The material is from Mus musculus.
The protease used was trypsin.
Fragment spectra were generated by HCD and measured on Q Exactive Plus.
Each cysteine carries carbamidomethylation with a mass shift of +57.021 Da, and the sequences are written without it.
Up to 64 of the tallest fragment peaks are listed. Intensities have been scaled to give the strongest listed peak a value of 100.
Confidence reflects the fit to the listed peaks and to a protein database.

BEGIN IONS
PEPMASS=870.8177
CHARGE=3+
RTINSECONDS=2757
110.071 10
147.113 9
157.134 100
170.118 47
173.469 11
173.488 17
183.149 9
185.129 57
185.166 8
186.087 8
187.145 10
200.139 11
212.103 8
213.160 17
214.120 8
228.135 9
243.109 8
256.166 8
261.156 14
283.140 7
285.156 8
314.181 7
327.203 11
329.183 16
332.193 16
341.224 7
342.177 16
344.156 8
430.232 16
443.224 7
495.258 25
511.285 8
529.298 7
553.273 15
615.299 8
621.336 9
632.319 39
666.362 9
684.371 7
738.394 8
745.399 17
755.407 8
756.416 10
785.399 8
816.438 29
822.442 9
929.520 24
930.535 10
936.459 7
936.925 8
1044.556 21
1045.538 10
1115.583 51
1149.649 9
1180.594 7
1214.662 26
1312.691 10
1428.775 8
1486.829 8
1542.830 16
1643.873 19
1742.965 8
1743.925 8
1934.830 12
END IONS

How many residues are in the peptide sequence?
The peptide is 26 residues long.

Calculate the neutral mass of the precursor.
2609.431 Da [(m/z − 1.00728) × 3].

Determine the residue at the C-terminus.
That is lysine (K).

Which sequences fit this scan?
- AIAGTGANVIVTGGK(hib)VADIALHYANK (fairly high, 90%)

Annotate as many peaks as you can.
157.13 -> a(2); 185.13 -> b(2); 1115.58 -> y(10); 632.32 -> y(5); 816.44 -> y(7); 1214.66 -> y(11); 495.26 -> y(4); 929.52 -> y(8); 1044.56 -> y(9); 1643.87 -> y(15); 213.16 -> internal-VI; 745.40 -> y(6); 342.18 -> internal-GANV; 1542.83 -> y(14); 329.18 -> internal-GGK(hib); 430.23 -> internal-TGGK(hib); 332.19 -> y(3); 261.16 -> y(2); 327.20 -> internal-NVI; 110.07 -> Imm-H; 822.44 -> y(15)++; 147.11 -> y(1); 344.16 -> internal-TGAN; 214.12 -> internal-NV; 243.11 -> internal-GAN; 285.16 -> internal-ANV; 755.41 -> b(9); 185.17 -> internal-VI-CO; 256.17 -> b(3); 186.09 -> internal-AN; 615.30 -> y(5)-NH3; 1742.97 -> y(16); 1428.78 -> y(12); 314.18 -> y(3)-H2O

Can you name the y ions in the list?
y1, y2, y3, y4, y5, y6, y7, y8, y9, y10, y11, y12, y14, y15 and y16.

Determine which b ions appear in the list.
b2, b3 and b9.

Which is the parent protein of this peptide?
T-complex protein 1 subunit theta (Cct8, P42932), residues 282 to 307; the same sequence is also encoded elsewhere (other genes: 1).

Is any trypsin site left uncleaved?
Missed sites: 0.